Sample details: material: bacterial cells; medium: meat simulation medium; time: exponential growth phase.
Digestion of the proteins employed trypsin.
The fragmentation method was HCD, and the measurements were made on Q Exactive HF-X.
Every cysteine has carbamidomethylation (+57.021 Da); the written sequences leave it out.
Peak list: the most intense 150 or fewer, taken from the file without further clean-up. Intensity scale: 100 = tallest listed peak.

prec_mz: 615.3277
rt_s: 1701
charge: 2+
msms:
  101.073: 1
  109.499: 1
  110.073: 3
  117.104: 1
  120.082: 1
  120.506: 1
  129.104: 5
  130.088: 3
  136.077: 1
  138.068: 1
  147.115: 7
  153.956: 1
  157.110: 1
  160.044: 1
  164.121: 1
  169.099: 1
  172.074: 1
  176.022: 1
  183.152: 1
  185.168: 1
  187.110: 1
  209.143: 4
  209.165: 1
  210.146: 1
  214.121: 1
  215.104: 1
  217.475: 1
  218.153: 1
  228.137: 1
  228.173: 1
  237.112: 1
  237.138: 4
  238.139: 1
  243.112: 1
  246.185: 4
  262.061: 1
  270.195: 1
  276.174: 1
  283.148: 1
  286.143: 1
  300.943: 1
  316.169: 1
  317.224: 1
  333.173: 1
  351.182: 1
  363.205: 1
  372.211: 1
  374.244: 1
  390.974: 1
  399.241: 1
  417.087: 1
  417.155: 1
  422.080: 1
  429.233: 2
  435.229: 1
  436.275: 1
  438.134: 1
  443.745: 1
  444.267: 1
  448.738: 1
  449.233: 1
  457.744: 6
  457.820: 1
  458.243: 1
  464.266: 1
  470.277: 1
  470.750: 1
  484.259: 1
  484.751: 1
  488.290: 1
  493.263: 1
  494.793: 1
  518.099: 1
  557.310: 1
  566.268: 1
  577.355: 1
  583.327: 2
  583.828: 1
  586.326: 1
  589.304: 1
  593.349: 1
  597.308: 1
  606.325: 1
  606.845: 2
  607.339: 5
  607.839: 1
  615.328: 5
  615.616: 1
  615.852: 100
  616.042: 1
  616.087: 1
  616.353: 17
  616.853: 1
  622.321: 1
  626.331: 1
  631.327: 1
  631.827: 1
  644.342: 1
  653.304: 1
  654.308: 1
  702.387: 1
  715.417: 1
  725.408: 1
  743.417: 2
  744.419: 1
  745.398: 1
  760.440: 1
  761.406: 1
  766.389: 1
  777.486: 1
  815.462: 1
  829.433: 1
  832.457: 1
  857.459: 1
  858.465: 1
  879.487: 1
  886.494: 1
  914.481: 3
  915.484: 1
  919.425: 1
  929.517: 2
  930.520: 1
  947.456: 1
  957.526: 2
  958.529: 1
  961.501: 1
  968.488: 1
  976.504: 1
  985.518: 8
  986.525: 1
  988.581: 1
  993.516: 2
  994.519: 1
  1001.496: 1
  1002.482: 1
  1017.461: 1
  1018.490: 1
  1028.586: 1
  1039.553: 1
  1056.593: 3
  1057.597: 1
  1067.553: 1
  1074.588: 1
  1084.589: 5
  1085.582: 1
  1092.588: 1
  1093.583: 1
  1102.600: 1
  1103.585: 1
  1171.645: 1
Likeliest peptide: HVNIISSGGM(ox)AK
ID confidence: 99%
Mods: oxidation on M10 | Chemical formula: C51H88N16O17S | Mass error: +14.2 ppm | Share of listed intensity explained: 19% | Backbone bonds with an ion: 8 of 11 | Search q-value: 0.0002 | From protein: S4 domain-containing protein YaaA (yaaA, A0AAW9JVV7) | Position in protein: 20-31 | Protein's organism: Carnobacterium maltaromaticum | Precursor neutral mass: 1228.641 Da | Residues the ladder does not order: S7-M10
Peak assignments: 110.073 immonium H | 129.104 y1-H2O | 130.088 y1-NH3 | 147.115 y1 | 209.143 a2 | 210.146 a2 isotope | 218.153 y2 | 237.138 b2 | 238.139 b2 isotope | 333.173 b3-H2O | 351.182 b3 | 436.275 a4 | 464.266 b4 | 566.268 y6 | 577.355 b5 | 583.327 parent-CH4SO++ | 583.828 parent-CH4SO++ isotope | 589.304 y7-CH4SO | 606.325 parent-H2O++ | 615.328 parent++ | 653.304 y7 | 654.308 y7 isotope | 702.387 y8-CH4SO | 766.389 y8 | 929.517 y10-CH4SO | 930.520 y10-CH4SO isotope | 993.516 y10 | 994.519 y10 isotope | 1028.586 y11-CH4SO | 1074.588 y11-H2O | 1092.588 y11 | 1093.583 y11 isotope